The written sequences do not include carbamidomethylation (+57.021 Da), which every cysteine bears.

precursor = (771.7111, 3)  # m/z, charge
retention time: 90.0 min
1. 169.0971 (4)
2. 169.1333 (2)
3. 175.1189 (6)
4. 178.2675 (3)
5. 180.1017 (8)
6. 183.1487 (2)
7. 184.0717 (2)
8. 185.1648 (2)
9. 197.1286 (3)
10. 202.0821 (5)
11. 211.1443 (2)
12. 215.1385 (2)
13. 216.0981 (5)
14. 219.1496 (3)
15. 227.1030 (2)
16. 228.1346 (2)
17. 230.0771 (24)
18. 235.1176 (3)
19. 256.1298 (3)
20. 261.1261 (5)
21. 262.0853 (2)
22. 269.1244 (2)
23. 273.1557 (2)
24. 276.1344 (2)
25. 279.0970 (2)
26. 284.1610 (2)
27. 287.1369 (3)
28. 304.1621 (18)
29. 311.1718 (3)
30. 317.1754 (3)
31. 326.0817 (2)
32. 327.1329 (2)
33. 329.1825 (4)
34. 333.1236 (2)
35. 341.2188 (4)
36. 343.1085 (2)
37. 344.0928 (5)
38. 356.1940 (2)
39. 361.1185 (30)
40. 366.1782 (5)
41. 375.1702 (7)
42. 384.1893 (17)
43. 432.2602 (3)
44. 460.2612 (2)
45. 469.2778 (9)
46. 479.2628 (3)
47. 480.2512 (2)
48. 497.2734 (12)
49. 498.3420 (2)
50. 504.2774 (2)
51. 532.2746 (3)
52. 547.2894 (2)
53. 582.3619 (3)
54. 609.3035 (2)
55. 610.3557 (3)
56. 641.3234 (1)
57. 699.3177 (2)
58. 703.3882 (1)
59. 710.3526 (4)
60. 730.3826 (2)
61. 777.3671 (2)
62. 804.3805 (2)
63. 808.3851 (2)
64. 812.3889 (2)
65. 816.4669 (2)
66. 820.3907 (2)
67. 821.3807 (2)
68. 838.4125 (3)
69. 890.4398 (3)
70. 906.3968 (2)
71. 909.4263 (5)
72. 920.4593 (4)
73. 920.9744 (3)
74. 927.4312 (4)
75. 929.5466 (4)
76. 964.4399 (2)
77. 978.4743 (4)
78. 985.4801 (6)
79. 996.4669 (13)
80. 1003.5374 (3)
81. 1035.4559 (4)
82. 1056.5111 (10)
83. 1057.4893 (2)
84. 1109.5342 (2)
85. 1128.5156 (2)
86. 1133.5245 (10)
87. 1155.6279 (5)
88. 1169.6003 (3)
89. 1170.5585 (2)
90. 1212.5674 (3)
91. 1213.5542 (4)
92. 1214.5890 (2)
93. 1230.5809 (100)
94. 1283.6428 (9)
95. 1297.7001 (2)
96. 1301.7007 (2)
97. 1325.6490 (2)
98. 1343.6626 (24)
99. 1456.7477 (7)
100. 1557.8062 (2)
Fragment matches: 1230.5809 = y10, 361.1185 = b3, 230.0771 = b2, 1343.6626 = y11, 304.1621 = y2, 384.1893 = int(PASQ), 996.4669 = y8, 497.2734 = int(PASQI), 1133.5245 = y9, 1456.7477 = y12, 175.1189 = y1, 909.4263 = y7, 216.0981 = int(SQ), 202.0821 = a2, 344.0928 = b3-NH3, 920.4593 = y16++, 1213.5542 = y10-NH3, 169.0971 = int(PA), 329.1825 = int(SQI), 610.3557 = int(PASQIL), 256.1298 = int(PAS), 532.2746 = y4, 311.1718 = int(SQI-H2O), 235.1176 = int(PH), 287.1369 = y2-NH3, 1212.5674 = y10-H2O, 211.1443 = int(LP), 343.1085 = b3-H2O, 183.1487 = int(LP-CO), 808.3851 = y6, 333.1236 = a3, 1325.6490 = y11-H2O
Best match: NDMLPASQILPHSTFELDER
Chance of being right: 0.99
Next best: nothing close
Calculated mass: 2312.1107 Da; Error: +0.3 ppm; Share of listed intensity explained: 63%; Bond coverage: 13 of 19; Protein match: Cilia- and flagella-associated protein 44 (g.23961, A0A1B6FQT9); Location: 904-923; Observed mass: 2312.111 Da; Residues the ladder does not order: N1-D2, P5-Q8, F15-E16, L17-D18
Looks chimeric with: IM[Oxidation]NLAFQYDWVK/2 at m/z 772.39, with 261.1261 = b2, 375.1702 = b3, 432.2602 = y3, 547.2894 = y4, 710.3526 = y5, 838.4125 = y6, 985.4801 = y7, 1056.5111 = y8, 1169.6003 = y9, 1283.6428 = y10

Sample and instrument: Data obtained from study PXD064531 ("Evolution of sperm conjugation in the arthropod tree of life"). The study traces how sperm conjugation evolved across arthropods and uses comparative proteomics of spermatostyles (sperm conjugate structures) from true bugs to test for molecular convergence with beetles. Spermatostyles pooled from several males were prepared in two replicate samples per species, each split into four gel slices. Sample conditions: organism: Cuerna striata; material: spermatostyles (pooled from several males); extract: SDS-PAGE gel slice, in-gel tryptic digest; fraction: gel slice 2. The proteins had been digested by trypsin. Which instrument? Orbitrap Fusion Lumos.